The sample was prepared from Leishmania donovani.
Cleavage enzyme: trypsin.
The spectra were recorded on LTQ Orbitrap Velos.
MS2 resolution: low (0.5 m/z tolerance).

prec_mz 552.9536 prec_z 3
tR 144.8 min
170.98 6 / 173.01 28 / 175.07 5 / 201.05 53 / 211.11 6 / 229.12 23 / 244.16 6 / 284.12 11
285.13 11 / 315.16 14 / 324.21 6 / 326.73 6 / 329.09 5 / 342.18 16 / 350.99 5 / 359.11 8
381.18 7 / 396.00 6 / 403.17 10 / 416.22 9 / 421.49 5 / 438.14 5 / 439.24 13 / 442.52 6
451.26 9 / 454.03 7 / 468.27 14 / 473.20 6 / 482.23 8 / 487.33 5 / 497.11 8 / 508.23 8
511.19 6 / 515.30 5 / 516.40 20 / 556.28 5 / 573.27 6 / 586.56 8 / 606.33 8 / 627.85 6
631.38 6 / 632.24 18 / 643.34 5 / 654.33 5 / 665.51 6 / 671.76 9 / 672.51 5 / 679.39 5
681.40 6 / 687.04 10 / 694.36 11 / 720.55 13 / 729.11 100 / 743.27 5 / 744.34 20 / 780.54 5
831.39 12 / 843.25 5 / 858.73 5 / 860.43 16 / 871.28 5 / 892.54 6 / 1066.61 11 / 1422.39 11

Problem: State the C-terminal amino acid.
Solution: Residue: arginine (R).

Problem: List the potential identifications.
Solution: AENGLEVIHQYIDR (99%)

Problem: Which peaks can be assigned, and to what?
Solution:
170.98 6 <n/a> / 173.01 28 <a2> / 175.07 5 <y1> / 201.05 53 <b2> / 211.11 6 <n/a> / 229.12 23 <n/a> / 244.16 6 <n/a> / 284.12 11 <y4 2+>
285.13 11 <n/a> / 315.16 14 <b3> / 324.21 6 <n/a> / 326.73 6 <n/a> / 329.09 5 <n/a> / 342.18 16 <n/a> / 350.99 5 <n/a> / 359.11 8 <n/a>
381.18 7 <n/a> / 396.00 6 <n/a> / 403.17 10 <y3> / 416.22 9 <y6 2+> / 421.49 5 <n/a> / 438.14 5 <n/a> / 439.24 13 <n/a> / 442.52 6 <n/a>
451.26 9 <n/a> / 454.03 7 <n/a> / 468.27 14 <b5-NH3> / 473.20 6 <n/a> / 482.23 8 <b9 2+> / 487.33 5 <n/a> / 497.11 8 <n/a> / 508.23 8 <n/a>
511.19 6 <n/a> / 515.30 5 <n/a> / 516.40 20 <n/a> / 556.28 5 <n/a> / 573.27 6 <n/a> / 586.56 8 <y9 2+> / 606.33 8 <n/a> / 627.85 6 <b11 2+>
631.38 6 <n/a> / 632.24 18 <n/a> / 643.34 5 <y10 2+> / 654.33 5 <n/a> / 665.51 6 <n/a> / 671.76 9 <y11 2+> / 672.51 5 <n/a> / 679.39 5 <n/a>
681.40 6 <n/a> / 687.04 10 <n/a> / 694.36 11 <y5> / 720.55 13 <n/a> / 729.11 100 <y12 2+> / 743.27 5 <n/a> / 744.34 20 <n/a> / 780.54 5 <n/a>
831.39 12 <y6> / 843.25 5 <n/a> / 858.73 5 <n/a> / 860.43 16 <n/a> / 871.28 5 <n/a> / 892.54 6 <n/a> / 1066.61 11 <n/a> / 1422.39 11 <n/a>